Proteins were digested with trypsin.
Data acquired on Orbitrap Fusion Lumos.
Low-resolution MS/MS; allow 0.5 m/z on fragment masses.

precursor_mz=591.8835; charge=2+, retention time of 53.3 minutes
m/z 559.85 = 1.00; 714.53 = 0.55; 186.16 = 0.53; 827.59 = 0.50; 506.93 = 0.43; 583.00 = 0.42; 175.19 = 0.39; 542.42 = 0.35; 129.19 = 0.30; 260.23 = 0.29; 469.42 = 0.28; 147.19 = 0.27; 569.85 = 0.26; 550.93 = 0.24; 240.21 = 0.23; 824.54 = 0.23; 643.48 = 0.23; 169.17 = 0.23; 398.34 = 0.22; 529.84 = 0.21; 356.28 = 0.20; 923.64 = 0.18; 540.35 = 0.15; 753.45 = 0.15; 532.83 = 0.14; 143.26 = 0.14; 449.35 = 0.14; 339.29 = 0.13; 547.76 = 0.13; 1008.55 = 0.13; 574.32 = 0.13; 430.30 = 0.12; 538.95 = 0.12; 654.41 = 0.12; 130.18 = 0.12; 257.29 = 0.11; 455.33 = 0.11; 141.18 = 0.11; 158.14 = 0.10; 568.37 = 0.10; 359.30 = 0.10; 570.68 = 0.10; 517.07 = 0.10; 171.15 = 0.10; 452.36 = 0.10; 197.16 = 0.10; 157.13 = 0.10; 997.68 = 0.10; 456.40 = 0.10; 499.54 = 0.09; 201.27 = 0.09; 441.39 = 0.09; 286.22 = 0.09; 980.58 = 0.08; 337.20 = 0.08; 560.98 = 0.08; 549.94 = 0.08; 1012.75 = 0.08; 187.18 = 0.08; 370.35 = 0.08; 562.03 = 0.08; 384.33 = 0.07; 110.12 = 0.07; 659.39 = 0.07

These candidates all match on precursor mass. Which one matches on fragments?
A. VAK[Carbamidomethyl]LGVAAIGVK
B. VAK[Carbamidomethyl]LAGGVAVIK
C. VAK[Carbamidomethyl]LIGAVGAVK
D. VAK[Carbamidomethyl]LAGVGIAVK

Option B.

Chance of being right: 90%
Fragment annotation: y1-H2O = 129.19; a2 = 143.26; y1 = 147.19; b2 = 171.15; y2 = 260.23; b3-NH3 = 339.29; b3 = 356.28; y3 = 359.30; y4 = 430.30; a4 = 441.39; b4-NH3 = 452.36; b4 = 469.42; y10 2+ = 506.93; b5 = 540.35; y11 2+ = 542.42; parent-H2O 2+ = 583.00; y7 = 643.48; b7 = 654.41; y8 = 714.53; b8 = 753.45; b9 = 824.54; y9 = 827.59; b10 = 923.64; y10 = 1012.75